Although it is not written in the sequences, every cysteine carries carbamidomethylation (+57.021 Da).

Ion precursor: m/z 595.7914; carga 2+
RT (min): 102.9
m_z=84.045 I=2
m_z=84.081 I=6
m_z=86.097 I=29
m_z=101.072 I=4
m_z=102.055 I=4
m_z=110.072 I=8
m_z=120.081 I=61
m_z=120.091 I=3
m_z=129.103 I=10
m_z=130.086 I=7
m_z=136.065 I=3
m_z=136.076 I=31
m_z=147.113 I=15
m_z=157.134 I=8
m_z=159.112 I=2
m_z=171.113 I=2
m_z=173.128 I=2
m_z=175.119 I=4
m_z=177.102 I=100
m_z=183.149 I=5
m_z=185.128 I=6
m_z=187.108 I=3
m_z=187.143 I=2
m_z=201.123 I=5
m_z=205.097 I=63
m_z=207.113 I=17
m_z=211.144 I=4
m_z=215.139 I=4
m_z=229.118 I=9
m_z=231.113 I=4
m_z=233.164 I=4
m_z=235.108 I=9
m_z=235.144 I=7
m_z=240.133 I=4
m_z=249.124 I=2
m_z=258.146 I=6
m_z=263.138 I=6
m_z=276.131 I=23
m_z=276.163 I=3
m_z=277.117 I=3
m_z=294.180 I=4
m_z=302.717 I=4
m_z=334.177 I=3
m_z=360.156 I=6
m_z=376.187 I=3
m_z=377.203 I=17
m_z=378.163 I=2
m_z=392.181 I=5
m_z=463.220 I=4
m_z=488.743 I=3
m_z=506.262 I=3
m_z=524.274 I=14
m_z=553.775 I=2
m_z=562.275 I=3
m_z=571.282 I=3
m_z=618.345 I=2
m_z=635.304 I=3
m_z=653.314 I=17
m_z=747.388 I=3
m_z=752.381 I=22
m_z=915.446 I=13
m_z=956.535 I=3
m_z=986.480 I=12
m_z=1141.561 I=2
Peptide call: GFAYVEFTEK (confidence 99%)
Modified residues: none; Chemical formula: C57H79N11O17; Matched intensity: 80%; Cleavages seen: 7 of 9; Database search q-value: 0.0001; Protein: RRM domain-containing protein (pabp-2, Q93233); Residues: 120-129; Species: Caenorhabditis elegans; Stretches of unproven order: G1-F2, T8-E9
Peak annotations:
a2 177.102
b2 205.097
imm(F) 120.081
imm(Y) 136.076
b3 276.131
y6 752.381
int. AY-28 207.113
y3 377.203
y5 653.314
y1 147.113
y4 524.274
y7 915.446
y8 986.480
y1-18 129.103
int. AY 235.108
int. VE 229.118
y1-17 130.086
int. YV-28 235.144
int. YV 263.138
y2-18 258.146
imm(K-17) 84.081
int. EFT-18 360.156
int. YVE 392.181
int. VE-28 201.123
int. FT-18 231.113
int. AYVE 463.220
imm(E) 102.055
int. AYV 334.177
y5-18 635.304
int. EF 277.117
int. VEF 376.187
y4-18 506.262
int. FT 249.124
int. EFT 378.163
imm(E-18) 84.045

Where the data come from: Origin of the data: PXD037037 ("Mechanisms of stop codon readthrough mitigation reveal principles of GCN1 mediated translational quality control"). The study covers Caenorhabditis elegans and Homo sapiens. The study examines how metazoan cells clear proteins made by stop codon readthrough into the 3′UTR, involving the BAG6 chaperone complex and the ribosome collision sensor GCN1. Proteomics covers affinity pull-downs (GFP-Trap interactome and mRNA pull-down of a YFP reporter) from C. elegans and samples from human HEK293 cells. Proteolysis: trypsin. Note that the data were acquired on Q Exactive HF with HCD fragmentation.